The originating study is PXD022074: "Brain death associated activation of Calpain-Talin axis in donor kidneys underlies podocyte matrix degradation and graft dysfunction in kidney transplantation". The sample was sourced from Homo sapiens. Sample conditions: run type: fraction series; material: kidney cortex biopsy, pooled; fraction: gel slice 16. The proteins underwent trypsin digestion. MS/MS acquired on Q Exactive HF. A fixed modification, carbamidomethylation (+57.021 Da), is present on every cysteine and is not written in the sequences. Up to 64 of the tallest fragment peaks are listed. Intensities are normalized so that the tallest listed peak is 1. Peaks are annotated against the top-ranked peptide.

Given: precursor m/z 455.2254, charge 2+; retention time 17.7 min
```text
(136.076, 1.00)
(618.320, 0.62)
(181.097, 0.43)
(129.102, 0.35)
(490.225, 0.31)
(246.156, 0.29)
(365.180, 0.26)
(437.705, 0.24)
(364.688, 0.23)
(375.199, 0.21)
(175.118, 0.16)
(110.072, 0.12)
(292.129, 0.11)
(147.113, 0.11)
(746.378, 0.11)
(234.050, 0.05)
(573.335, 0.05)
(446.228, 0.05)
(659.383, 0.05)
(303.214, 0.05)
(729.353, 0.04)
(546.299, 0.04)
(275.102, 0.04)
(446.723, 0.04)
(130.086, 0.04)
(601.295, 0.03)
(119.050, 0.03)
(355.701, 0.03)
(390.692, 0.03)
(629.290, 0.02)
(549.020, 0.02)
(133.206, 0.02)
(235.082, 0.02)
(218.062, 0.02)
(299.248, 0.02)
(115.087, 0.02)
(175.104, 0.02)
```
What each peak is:
175.12 → y_1 +R
246.16 → y_2 +A
375.20 → y_3 +E
490.23 → y_4 +D
618.32 → y_5 +K
746.38 → y_6 +Q
292.13 → b_2 +YQ
601.30 → y_5-NH3
729.35 → y_6-NH3
364.69 → y_6-H2O^2
365.18 → y_6-NH3^2
275.10 → b_2-NH3
136.08 → imm(Y)
Candidate: YQKDEAR 99%
Chemical formula: C38H60N12O14
Calculated mass: 908.4352 Da
Intensity explained: 64%
Bonds covered: 6 of 6
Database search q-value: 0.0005
Source protein: S-methylmethionine--homocysteine S-methyltransferase BHMT2 (BHMT2, Q9H2M3)
Order taken from the database: none